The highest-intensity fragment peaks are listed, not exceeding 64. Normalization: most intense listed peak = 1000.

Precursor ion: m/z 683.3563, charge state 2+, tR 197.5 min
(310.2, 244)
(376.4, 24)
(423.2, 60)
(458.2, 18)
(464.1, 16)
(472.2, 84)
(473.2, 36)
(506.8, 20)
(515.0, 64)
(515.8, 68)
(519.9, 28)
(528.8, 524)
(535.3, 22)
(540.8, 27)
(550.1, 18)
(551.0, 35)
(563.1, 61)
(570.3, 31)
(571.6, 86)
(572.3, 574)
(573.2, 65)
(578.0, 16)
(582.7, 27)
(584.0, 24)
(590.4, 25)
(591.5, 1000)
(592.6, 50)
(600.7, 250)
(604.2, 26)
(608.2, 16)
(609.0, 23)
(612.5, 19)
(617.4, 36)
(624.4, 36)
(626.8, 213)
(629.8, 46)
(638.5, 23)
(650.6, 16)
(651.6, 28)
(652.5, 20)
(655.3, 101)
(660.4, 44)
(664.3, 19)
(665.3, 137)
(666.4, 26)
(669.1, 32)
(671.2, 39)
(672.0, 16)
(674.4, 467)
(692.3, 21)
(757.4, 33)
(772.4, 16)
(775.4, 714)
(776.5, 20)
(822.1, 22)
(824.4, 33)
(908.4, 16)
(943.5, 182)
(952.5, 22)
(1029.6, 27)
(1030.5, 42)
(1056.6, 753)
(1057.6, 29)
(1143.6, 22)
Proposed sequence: [TMT6plex]-DIDTTPAISGF
Probability correct: 0.99
Modifications: a TMT 6/10/11-plex tag on the N-terminus
Calculated monoisotopic mass: 1364.7027 Da
Explained intensity: 46%
Bonds covered: 5 of 10
Protein match: Cytochrome P450 2C11 (Cyp2c11, P08683)
Specificity: one end was not made by the enzyme
Order not fixed by the main ion series: D1-T4, P6-A7, G10-F11
Assigned peaks:
ion	m/z
y3	310.2
y4	423.2
y6	591.5
y6 M+1	592.6
y7	692.3
b5-H2O	757.4
b5	775.4
b5 M+1	776.5
b7	943.5
b8	1056.6
b8 M+1	1057.6
b9	1143.6

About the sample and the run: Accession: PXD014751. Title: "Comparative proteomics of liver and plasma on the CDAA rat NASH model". This sample is of Rattus norvegicus origin. Protein cleavage by trypsin. Instrument: Orbitrap Fusion Lumos, CID. Fragment masses are of low resolution, good to about 0.5 m/z.